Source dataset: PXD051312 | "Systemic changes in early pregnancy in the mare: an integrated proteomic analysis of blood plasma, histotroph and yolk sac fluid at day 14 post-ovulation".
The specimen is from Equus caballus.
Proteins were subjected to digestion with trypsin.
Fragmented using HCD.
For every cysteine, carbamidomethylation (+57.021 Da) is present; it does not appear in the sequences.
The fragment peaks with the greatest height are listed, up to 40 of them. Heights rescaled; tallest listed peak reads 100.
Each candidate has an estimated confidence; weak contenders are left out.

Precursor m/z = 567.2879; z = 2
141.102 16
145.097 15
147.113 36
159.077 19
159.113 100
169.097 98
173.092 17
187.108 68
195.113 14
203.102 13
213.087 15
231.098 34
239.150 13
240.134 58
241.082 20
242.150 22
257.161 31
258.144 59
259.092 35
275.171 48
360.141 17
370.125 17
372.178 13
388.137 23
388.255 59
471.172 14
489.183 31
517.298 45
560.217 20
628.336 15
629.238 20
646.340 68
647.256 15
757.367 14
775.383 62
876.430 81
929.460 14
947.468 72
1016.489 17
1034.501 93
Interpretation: VSATEEELQK
Confidence: 99%
Modified residues: none
Precursor error: +0.1 ppm
Peak labels: 147.113 (y1), 275.171 (y2), 388.255 (y3), 517.298 (y4), 646.340 (y5), 775.383 (y6), 876.430 (y7), 947.468 (y8), 1034.501 (y9), 187.108 (b2), 258.144 (b3), 257.161 (y2-18), 628.336 (y5-18), 757.367 (y6-18), 929.460 (y8-18), 1016.489 (y9-18), 169.097 (b2-18), 240.134 (b3-18), 159.113 (a2), 145.097 (internal AT-28), 159.077 (internal SA), 173.092 (internal AT), 203.102 (internal TE-28), 213.087 (internal TE-18), 231.098 (internal TE), 241.082 (internal EE-18), 242.150 (internal LQ), 259.092 (internal EE), 360.141 (internal TEE), 370.125 (internal EEE-18), 372.178 (internal EEL), 388.137 (internal EEE), 489.183 (internal TEEE)